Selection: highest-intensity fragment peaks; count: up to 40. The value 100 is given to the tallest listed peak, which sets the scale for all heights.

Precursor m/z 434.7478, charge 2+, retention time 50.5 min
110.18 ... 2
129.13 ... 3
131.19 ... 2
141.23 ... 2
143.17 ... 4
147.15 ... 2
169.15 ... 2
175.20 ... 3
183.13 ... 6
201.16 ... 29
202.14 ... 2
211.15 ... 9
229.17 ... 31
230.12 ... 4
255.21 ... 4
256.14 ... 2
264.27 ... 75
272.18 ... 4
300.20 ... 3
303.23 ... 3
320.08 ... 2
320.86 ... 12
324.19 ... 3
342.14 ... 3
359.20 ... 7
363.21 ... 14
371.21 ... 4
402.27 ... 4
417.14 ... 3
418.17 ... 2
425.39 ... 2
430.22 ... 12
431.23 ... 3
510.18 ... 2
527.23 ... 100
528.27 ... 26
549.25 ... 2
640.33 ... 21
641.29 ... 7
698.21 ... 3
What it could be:
* EVLPASPR 99%
PTMs: none; Precursor error: -0.4 ppm; Explained intensity: 80%; Bonds covered: 6 of 7; Protein match: Ankyrin repeat domain-containing protein 11 (Ankrd11, E9Q4F7); Species: Mus musculus
Matched peaks:
| m/z | ion |
|---|---|
| 527.23 | y5 |
| 264.27 | y5++ |
| 229.17 | b2 |
| 201.16 | a2 |
| 528.27 | y5 isotope |
| 640.33 | y6 |
| 320.86 | y6++ |
| 430.22 | y4 |
| 211.15 | b2-H2O |
| 641.29 | y6 isotope |
| 359.20 | y3 |
| 272.18 | y2 |
| 324.19 | b3-H2O |
| 175.20 | y1 |
| 431.23 | y4 isotope |

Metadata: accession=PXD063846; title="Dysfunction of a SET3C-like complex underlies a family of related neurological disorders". Organism(s): Mus musculus. Experimental condition: material: cells; treatment: bait: wild-type EGFP-ANKRD11. The proteins had been digested by trypsin. Ion dissociation was performed by HCD. Fragment m/z values are accurate only to about 0.5.